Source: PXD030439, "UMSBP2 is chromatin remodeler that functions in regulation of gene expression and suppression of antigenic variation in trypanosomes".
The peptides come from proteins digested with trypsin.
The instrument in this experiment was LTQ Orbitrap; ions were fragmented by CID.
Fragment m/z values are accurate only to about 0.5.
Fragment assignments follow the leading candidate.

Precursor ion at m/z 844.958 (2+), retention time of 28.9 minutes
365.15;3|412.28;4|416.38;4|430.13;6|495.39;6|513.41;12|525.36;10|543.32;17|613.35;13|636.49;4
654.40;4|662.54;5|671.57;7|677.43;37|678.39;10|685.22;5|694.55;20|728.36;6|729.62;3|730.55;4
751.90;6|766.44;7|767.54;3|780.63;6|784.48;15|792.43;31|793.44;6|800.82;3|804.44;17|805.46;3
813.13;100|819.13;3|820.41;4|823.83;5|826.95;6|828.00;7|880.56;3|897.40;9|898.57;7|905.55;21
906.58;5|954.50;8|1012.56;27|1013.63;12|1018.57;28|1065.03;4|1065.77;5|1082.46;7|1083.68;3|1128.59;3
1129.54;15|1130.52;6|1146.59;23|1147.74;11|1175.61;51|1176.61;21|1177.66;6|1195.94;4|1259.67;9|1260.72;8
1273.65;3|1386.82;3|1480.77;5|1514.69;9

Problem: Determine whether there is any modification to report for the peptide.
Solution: Yes, the peptide bears oxidation on M11.

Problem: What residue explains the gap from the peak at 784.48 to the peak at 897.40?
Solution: For a gap of 112.92, the match is leucine or isoleucine (L/I), with residue mass 113.08.

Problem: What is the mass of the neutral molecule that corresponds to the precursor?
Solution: 1687.901 Da; that is (m/z − 1.00728) times 2.

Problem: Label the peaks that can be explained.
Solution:
416.38  y3+ +LQR
677.43  y5+ +NM(+15.99)
792.43  y6+ +D
905.55  y7+ +L
1018.57  y8+ +L
1146.59  y9+ +Q
1259.67  y10+ +I
694.55  y11++ +K
751.90  y12++ +D
430.13  b4+
543.32  b5+ +I
784.48  b7+ +QL
897.40  b8+ +L
1012.56  b9+ +D
1273.65  b11+ +NM(+15.99)
1386.82  b12+ +L
1514.69  b13+ +Q
1128.59  y9-H2O+
1129.54  y9-NH3+
412.28  b4-H2O+
525.36  b5-H2O+
654.40  b6-NH3+
766.44  b7-H2O+
880.56  b8-NH3+
678.39  y5+ isotope
793.44  y6+ isotope
898.57  b8+ isotope
906.58  y7+ isotope
1013.63  b9+ isotope
1130.52  y9-NH3+ isotope
1147.74  y9+ isotope
1260.72  y10+ isotope

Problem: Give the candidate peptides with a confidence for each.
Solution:
  VSDKIQLLDNM(+15.99)LQR: confident

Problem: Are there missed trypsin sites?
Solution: The count is 1, after K4.

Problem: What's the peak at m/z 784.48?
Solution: m/z 784.48 is identified as b7+, representing the first 7 residues (VSDKIQL), charge 1+.

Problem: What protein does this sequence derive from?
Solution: Phosphoglycerate kinase, cytosolic (P07377), residues 221 to 234; the same sequence is also encoded elsewhere (other genes: 2).

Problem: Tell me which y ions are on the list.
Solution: y3, y5, y6, y7, y8, y9, y10, y11 and y12.